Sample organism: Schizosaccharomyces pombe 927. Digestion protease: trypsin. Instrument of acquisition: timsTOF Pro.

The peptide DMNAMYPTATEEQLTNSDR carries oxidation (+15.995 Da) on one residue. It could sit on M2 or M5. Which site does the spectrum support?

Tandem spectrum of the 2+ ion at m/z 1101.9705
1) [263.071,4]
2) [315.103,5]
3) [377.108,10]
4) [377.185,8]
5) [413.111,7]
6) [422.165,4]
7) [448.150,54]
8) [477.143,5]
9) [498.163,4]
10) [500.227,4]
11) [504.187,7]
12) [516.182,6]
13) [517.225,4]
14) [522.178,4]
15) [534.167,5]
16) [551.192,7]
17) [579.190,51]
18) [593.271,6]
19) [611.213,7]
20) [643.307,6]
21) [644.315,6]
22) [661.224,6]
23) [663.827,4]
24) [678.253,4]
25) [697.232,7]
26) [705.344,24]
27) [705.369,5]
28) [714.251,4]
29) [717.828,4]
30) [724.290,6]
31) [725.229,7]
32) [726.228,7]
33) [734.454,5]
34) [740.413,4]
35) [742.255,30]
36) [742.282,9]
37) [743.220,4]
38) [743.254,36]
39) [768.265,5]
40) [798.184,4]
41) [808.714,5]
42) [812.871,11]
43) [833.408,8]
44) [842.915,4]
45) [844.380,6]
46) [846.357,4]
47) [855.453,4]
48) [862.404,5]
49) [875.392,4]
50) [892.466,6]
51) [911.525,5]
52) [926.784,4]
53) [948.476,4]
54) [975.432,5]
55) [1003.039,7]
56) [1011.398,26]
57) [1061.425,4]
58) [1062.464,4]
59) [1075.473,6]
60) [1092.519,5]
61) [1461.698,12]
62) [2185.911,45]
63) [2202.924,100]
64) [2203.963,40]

Position of the modification: M2. Written out: DM(ox)NAMYPTATEEQLTNSDR. The fragment evidence, b2+ at 263.071, b3+ at 377.108 and b4+ at 448.150, agrees with M2 but not with M5.

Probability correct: 0.99
Annotation: 377.185 y3+ | 705.344 y6+ | 833.408 y7+ | 1461.698 y13+ | 812.871 y14++ | 263.071 b2+ | 377.108 b3+ | 448.150 b4+ | 579.190 b5+ | 742.255 b6+ | 1011.398 b9+ | 678.253 b6-CH4SO+ | 725.229 b6-NH3+ | 551.192 a5+ | 2202.924 precursor+